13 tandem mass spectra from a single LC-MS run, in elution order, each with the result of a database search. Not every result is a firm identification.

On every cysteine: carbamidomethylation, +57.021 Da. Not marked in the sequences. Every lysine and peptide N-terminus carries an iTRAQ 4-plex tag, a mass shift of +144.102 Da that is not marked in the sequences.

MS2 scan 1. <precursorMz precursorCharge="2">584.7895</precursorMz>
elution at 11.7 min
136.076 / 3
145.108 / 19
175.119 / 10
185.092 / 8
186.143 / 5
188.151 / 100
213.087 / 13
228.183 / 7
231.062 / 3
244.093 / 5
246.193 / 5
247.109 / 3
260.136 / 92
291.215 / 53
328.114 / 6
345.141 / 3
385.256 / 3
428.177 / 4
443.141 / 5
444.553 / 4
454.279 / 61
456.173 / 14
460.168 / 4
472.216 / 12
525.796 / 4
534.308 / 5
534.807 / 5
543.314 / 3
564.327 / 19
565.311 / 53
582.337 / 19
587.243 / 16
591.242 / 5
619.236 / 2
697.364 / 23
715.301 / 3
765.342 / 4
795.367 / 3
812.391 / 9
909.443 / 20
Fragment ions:
291.215 y1
454.279 y2
582.337 y3
697.364 y4
812.391 y5
909.443 y6
260.136 b1
472.216 b3
587.243 b4
715.301 b5
564.327 y3-H2O
565.311 y3-NH3
795.367 y5-NH3
185.092 PD-CO internal
213.087 PD internal
231.062 DD internal
244.093 DQ internal
328.114 PDD internal
456.173 PDDQ internal
619.236 PDDQY internal
136.076 imm. Y
145.108 intact tag
Peptide call: DPDDQYK - 0.98
Formula: C45[13C]6H77N11[15N]2O18

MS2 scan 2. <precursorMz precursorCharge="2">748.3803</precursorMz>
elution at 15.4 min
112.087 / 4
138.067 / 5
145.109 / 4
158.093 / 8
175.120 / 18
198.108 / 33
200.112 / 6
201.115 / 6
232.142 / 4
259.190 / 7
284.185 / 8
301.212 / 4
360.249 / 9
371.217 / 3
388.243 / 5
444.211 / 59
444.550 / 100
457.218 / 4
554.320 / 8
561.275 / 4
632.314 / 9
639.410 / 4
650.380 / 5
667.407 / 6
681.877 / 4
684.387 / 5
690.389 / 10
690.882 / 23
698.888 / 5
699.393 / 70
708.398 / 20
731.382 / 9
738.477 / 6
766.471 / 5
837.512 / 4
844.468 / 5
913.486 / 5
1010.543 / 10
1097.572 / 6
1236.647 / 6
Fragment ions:
175.120 y1
232.142 y2
561.275 y5
632.314 y6
731.382 y7
844.468 y8
301.212 b1
388.243 b2
158.093 y1-NH3
457.218 y4-NH3
913.486 y9-H3PO4
1010.543 y10-H3PO4
1097.572 y11-H3PO4
371.217 b2-NH3
554.320 b4-H3PO4
667.407 b5-H3PO4
766.471 b6-H3PO4
837.512 b7-H3PO4
360.249 a2
699.393 p-H3PO4²⁺
112.087 imm. R-NH3
145.109 intact tag
Peptide call: RSPS(+79.97)IVASNQGR - 0.98
Formula: C55[13C]3H103N21[15N]O22P

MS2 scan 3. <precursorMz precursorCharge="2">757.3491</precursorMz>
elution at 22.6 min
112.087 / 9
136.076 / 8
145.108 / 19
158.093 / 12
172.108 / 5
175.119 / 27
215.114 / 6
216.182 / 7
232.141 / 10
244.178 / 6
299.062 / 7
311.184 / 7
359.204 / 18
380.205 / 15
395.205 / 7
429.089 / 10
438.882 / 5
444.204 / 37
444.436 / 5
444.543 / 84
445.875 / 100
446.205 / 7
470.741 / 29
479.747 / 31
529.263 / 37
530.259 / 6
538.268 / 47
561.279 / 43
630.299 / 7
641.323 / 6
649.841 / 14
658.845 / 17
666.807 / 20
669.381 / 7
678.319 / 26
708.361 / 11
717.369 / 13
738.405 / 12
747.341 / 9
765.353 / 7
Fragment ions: nothing assigned
Peptide call: unknown

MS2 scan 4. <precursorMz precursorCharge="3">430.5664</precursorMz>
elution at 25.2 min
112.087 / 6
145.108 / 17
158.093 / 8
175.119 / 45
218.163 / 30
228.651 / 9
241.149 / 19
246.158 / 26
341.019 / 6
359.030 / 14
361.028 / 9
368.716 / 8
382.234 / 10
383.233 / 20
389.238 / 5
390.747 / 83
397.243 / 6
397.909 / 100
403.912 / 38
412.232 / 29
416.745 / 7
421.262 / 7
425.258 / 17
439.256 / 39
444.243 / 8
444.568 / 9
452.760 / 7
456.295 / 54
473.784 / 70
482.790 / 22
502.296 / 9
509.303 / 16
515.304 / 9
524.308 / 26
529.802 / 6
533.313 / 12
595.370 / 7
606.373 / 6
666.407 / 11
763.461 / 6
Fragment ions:
175.119 y1
456.295 y4
228.651 y4²⁺
390.747 y7²⁺
246.158 b1
158.093 y1-NH3
595.370 y5-NH3
666.407 y6-NH3
763.461 y7-NH3
382.234 y7-NH3²⁺
425.258 y8-H3PO4²⁺
473.784 y9-H3PO4²⁺
412.232 b3-H3PO4
368.716 b6-H3PO4²⁺
452.760 b8-H3PO4²⁺
218.163 a1
397.909 p-H3PO4³⁺
606.373 PARPAL internal
112.087 imm. R-NH3
145.108 intact tag
Peptide call: TPS(+79.97)PARPALR - 0.95
Formula: C50[13C]3H93N17[15N]O17P

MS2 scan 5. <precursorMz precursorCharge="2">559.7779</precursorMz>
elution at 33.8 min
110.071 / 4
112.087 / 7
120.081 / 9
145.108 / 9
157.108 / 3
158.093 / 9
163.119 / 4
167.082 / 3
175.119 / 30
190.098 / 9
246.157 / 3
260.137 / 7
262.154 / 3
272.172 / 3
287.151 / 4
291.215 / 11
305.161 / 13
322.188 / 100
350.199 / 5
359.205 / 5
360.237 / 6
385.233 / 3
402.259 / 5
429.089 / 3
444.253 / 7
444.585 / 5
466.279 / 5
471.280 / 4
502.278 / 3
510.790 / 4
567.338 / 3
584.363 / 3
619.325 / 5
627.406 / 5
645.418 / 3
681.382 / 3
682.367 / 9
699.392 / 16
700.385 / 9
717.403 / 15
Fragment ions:
175.119 y1
322.188 y2
246.157 b1
402.259 b2
157.108 y1-H2O
158.093 y1-NH3
305.161 y2-NH3
619.325 y5-H3PO4
385.233 b2-NH3
471.280 b3-H3PO4
584.363 b4-H3PO4
699.392 b5-H3PO4
350.199 b5-H3PO4²⁺
510.790 p-H3PO4²⁺
112.087 imm. R-NH3
120.081 imm. F
145.108 intact tag
700.385 b5-H3PO4+i
Peptide call: TRS(+79.97)LDFR - 0.98
Formula: C42[13C]3H76N14[15N]O16P

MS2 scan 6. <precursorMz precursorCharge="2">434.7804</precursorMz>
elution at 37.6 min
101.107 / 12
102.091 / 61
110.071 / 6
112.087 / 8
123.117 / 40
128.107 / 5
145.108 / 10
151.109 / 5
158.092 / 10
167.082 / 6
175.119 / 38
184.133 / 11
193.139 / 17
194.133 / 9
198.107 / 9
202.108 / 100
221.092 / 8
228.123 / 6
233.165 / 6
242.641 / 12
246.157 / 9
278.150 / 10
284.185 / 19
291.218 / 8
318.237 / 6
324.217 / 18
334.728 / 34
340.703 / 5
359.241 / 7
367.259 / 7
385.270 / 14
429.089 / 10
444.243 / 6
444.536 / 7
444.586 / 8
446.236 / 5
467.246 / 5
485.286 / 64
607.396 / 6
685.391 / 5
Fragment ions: nothing assigned
Peptide call: unknown

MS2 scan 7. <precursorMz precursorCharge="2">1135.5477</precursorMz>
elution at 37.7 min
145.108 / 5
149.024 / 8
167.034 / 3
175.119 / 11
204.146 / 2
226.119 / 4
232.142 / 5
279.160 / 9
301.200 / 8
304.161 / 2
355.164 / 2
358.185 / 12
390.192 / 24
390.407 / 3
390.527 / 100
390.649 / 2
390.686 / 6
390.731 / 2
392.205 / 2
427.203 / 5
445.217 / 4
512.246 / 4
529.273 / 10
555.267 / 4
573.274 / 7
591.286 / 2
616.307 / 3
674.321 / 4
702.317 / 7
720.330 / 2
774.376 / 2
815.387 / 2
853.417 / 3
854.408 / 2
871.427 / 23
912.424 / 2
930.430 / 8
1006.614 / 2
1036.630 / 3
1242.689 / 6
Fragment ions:
175.119 y1
304.161 y2
529.273 y4
616.307 y5
774.376 y7
871.427 y8
1242.689 y10
232.142 b1
512.246 y4-NH3
853.417 y8-H2O
854.408 y8-NH3
358.185 b3-H3PO4
445.217 b4-H3PO4
573.274 b5-H3PO4
702.317 b6-H3PO4
930.430 b8-H3PO4
204.146 a1
355.164 PQE internal
145.108 intact tag
Peptide call: SGS(+79.97)SQELDVKPSASPQER - 0.80; alternatively SGSS(+79.97)QELDVKPSASPQER - 0.10; alternatively S(+79.97)GSSQELDVKPSASPQER - 0.05
Too few site-determining ions to place the modification firmly.

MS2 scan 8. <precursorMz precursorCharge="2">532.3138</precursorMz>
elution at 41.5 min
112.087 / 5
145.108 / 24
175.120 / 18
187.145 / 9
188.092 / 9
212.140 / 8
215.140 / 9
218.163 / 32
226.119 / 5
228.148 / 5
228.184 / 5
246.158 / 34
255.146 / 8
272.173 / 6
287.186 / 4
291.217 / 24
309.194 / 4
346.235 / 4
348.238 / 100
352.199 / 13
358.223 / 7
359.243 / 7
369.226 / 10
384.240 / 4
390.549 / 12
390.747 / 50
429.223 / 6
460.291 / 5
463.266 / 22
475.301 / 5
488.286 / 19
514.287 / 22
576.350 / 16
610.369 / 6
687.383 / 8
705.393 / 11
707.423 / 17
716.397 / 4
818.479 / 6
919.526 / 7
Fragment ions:
291.217 y1
348.238 y2
463.266 y3
576.350 y4
705.393 y5
818.479 y6
246.158 b1
359.243 b2
488.286 b3
716.397 b5
687.383 y5-H2O
218.163 a1
460.291 a3
145.108 intact tag
Peptide call: TIELDGK - 0.95
Formula: C41[13C]6H82N10[15N]2O15

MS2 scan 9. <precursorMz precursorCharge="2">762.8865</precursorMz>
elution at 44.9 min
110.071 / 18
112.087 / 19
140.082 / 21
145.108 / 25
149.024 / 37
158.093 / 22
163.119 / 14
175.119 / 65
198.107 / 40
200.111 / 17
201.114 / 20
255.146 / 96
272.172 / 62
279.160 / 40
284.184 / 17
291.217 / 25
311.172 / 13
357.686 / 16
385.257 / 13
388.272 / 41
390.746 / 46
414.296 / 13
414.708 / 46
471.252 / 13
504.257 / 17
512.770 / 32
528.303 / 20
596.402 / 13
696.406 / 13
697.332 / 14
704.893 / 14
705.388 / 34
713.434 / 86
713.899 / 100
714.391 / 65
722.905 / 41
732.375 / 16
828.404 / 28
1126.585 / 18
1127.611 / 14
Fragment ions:
175.119 y1
272.172 y2
385.257 y3
713.434 y6
158.093 y1-NH3
255.146 y2-NH3
696.406 y6-NH3
1126.585 y11-H3PO4
528.303 b4-H3PO4
357.686 b6-H3PO4²⁺
828.404 b7-H3PO4
414.708 b7-H3PO4²⁺
471.252 b8-H3PO4²⁺
713.899 p-H3PO4²⁺
112.087 imm. R-NH3
145.108 intact tag
714.391 p-H3PO4²⁺+i
Peptide call: RSAS(+79.97)ADNLTLPR - 0.55; alternatively RS(+79.97)ASADNLTLPR - 0.45
Too few site-determining ions to place the modification firmly.

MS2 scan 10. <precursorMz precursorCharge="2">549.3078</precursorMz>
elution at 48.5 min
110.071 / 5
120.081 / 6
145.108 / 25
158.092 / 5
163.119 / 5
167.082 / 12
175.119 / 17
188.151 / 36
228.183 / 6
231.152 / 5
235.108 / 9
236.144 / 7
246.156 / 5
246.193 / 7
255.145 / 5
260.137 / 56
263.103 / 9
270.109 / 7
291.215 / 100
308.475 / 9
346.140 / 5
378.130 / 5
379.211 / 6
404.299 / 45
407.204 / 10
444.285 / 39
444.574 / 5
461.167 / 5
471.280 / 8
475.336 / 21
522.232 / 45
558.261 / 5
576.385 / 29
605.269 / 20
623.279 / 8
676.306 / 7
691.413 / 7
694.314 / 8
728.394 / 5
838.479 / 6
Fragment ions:
291.215 y1
404.299 y2
475.336 y3
576.385 y4
691.413 y5
838.479 y6
260.137 b1
407.204 b2
522.232 b3
623.279 b4
694.314 b5
605.269 b4-H2O
676.306 b5-H2O
379.211 a2
235.108 FD-CO internal
263.103 FD internal
120.081 imm. F
145.108 intact tag
Peptide call: DFDTALK - 0.95
Formula: C44[13C]6H80N10[15N]2O15

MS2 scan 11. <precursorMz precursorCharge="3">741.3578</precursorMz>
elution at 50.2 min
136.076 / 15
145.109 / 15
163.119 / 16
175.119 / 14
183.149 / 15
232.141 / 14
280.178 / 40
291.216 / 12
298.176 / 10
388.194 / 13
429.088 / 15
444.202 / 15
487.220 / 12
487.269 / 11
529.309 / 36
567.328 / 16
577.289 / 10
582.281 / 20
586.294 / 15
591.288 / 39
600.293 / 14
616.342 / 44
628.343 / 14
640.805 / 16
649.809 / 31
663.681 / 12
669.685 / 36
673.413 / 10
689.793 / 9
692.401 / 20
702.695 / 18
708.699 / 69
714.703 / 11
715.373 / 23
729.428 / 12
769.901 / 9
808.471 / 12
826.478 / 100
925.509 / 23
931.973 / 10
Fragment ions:
175.119 y1
529.309 y5
616.342 y6
729.428 y7
826.478 y8
232.141 b1
808.471 y8-H2O
649.809 b12-H3PO4²⁺
689.793 b12-H2O²⁺
931.973 b18-H3PO4²⁺
708.699 p-H3PO4³⁺
298.176 PIS internal
136.076 imm. Y
145.109 intact tag
Peptide call: SRSSS(+79.97)VGSSSSYPISPAVSR - 0.15; alternatively SRS(+79.97)SSVGSSSSYPISPAVSR - 0.15; alternatively SRSSSVGSSSS(+79.97)YPISPAVSR - 0.10; alternatively SRSSSVGS(+79.97)SSSYPISPAVSR - 0.10; alternatively another sequence or form - 0.50
Too few site-determining ions to place the modification firmly.

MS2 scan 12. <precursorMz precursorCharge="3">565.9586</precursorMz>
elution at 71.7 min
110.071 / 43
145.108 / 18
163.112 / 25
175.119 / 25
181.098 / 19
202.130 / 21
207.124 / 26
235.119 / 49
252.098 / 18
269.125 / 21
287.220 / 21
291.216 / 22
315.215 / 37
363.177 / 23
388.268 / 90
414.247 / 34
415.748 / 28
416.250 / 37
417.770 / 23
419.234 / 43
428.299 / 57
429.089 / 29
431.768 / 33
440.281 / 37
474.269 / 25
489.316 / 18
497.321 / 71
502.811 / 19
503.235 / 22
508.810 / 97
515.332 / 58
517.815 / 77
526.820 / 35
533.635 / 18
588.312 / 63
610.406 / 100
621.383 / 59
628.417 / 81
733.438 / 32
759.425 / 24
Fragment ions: nothing assigned
Peptide call: unknown

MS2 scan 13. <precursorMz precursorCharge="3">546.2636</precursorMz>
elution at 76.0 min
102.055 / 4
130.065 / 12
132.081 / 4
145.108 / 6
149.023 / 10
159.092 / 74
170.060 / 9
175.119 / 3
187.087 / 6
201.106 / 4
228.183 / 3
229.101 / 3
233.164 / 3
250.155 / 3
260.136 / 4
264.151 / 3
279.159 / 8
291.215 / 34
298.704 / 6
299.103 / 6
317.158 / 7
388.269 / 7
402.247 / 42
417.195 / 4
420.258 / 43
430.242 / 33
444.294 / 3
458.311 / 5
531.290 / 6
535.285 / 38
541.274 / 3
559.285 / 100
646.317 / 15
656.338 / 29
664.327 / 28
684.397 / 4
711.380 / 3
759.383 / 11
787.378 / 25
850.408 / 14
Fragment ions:
291.215 y1
420.258 y2
535.285 y3
664.327 y4
850.408 y5
260.136 b1
317.158 b2
430.242 b3
559.285 b4
656.338 b5
787.378 b6
646.317 y4-H2O
417.195 y5-NH3²⁺
541.274 b4-H2O
402.247 a3
531.290 a4
759.383 a6
201.106 PM-CO internal
229.101 PM internal
102.055 imm. E
159.092 imm. W
145.108 intact tag
Peptide call: DGIEPMWEDEK - 0.99
Formula: C66[13C]6H109N15[15N]2O24S

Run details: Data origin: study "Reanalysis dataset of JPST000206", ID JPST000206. The material is from Homo sapiens. The sample: strain: HCT116; material: cells; extract: IMAC phosphopeptide enrichment; itraq mix: metastatic clone (116, 117) and non-metastatic parent clone (114, 115). Enzyme used for proteolysis: trypsin. The instrument was LTQ Orbitrap Velos.